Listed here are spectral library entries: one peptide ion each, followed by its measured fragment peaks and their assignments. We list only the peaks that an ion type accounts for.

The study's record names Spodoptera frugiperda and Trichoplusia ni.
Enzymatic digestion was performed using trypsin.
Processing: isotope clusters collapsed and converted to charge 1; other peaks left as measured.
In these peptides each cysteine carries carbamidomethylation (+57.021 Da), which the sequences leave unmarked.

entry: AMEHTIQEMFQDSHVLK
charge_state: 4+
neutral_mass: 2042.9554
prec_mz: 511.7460
msms:
  - [120.081, 100.00, "F immonium"]
  - [698.384, 55.22, "y6"]
  - [809.424, 37.48, "y7-NH3"]
  - [175.090, 37.35, "a2"]
  - [973.517, 33.89, "y8"]
  - [826.442, 22.00, "y7"]
  - [147.113, 20.97, "y1"]
  - [570.240, 18.13, "b5"]
  - [267.109, 18.05, "internal EH"]
  - [439.195, 16.75, "internal DSHV"]
  - [583.367, 13.59, "y5"]
  - [665.308, 13.26, "b6-H2O"]
  - [552.225, 13.01, "b5-H2O"]
  - [260.197, 12.15, "y2"]
  - [130.087, 12.01, "y1-NH3"]
  - [469.184, 10.34, "b4"]
  - [129.102, 9.39, "y1-H2O"]
Probability: 99%

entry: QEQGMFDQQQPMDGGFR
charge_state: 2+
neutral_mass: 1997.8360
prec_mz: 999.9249
msms:
  - [779.352, 100.00, "y7"]
  - [436.231, 54.35, "y4"]
  - [426.162, 44.17, "b4-NH3"]
  - [1425.624, 40.53, "y12"]
  - [1278.554, 35.35, "y11"]
  - [1163.524, 30.86, "y10"]
  - [1613.682, 29.59, "y14"]
  - [907.408, 22.91, "y8"]
  - [1035.474, 17.13, "y9"]
  - [1146.499, 12.11, "y10-NH3"]
  - [369.141, 11.65, "b3-NH3"]
  - [240.098, 11.64, "b2-H2O"]
  - [890.385, 10.27, "y8-NH3"]
  - [557.205, 9.87, "b5-NH3"]
  - [818.311, 8.91, "b7-H2O"]
  - [551.262, 8.86, "y5"]
  - [1556.660, 8.61, "y13"]
  - [258.108, 8.15, "b2"]
  - [1018.445, 7.14, "y9-NH3"]
  - [175.119, 6.06, "y1"]
  - [762.317, 5.61, "y7-NH3"]
  - [368.156, 5.35, "b3-H2O"]
  - [1741.741, 5.29, "y15"]
  - [1724.729, 4.87, "y15-NH3"]
  - [386.167, 4.73, "b3"]
  - [1261.530, 4.01, "y11-NH3"]
  - [889.405, 3.93, "y8-H2O"]
  - [241.081, 3.48, "b2-NH3"]
  - [946.377, 3.16, "b8-H2O"]
  - [317.130, 2.77, "internal QGM"]
  - [682.297, 1.96, "y6"]
  - [230.114, 1.93, "a2"]
  - [556.220, 1.92, "b5-H2O"]
  - [257.124, 1.88, "internal QQ"]
  - [425.182, 1.83, "b4-H2O"]
  - [379.209, 1.83, "y3"]
  - [1017.465, 1.82, "y9-H2O"]
  - [120.080, 1.81, "F immonium"]
  - [372.151, 1.71, "internal DQQ"]
  - [862.362, 1.64, "y15-H2O(2+)"]
  - [704.272, 1.63, "b6-NH3"]
  - [1074.434, 1.54, "b9-H2O"]
  - [263.102, 1.49, "internal FD"]
  - [322.187, 1.43, "y2"]
  - [186.087, 1.40, "internal QG"]
Probability: 99%

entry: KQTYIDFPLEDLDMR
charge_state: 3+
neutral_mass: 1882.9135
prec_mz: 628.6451
msms:
  - [778.339, 100.00, "y6"]
  - [749.386, 69.97, "b6"]
  - [306.159, 69.04, "y2"]
  - [988.478, 64.31, "y8"]
  - [120.081, 62.84, "F immonium"]
  - [891.419, 59.42, "y7"]
  - [896.446, 38.23, "b7"]
  - [649.299, 34.40, "y5"]
  - [201.123, 28.34, "internal ID-CO"]
  - [136.076, 20.34, "Y immonium"]
  - [229.118, 19.25, "internal ID"]
  - [183.150, 18.96, "internal PL-CO"]
  - [534.273, 18.35, "y4"]
  - [211.143, 7.73, "internal PL"]
  - [634.363, 7.28, "b5"]
  - [455.213, 6.12, "internal PLED"]
Probability: 99%

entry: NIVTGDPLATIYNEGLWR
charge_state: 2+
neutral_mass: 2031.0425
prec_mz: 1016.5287
msms:
  - [1432.758, 100.00, "y12"]
  - [1705.853, 35.01, "y15"]
  - [200.140, 32.01, "a2"]
  - [228.134, 29.13, "b2"]
  - [1151.584, 28.76, "y9"]
  - [1222.620, 24.19, "y10"]
  - [937.451, 17.66, "y7"]
  - [1604.808, 14.18, "y14"]
  - [327.203, 14.10, "b3"]
  - [1050.535, 12.42, "y8"]
  - [1804.922, 7.43, "y16"]
  - [531.303, 6.72, "y4"]
  - [774.390, 6.12, "y6"]
  - [1547.798, 5.87, "y13"]
  - [373.172, 5.61, "internal VTGD"]
  - [201.124, 4.97, "internal VT"]
  - [1335.699, 4.78, "y11"]
  - [1415.742, 3.51, "y12-NH3"]
  - [282.180, 3.43, "internal PLA"]
  - [274.104, 3.26, "internal TGD"]
  - [175.120, 3.09, "y1"]
  - [211.144, 2.90, "internal PL"]
  - [1414.749, 2.89, "y12-H2O"]
  - [183.150, 2.87, "internal PL-CO"]
  - [660.349, 2.76, "y5"]
  - [183.113, 2.53, "internal VT-H2O"]
  - [361.199, 2.21, "y2"]
  - [173.129, 1.98, "internal VT-CO"]
  - [428.253, 1.85, "b4"]
  - [716.887, 1.85, "y12(2+)"]
  - [600.297, 1.83, "b6"]
Probability: 99%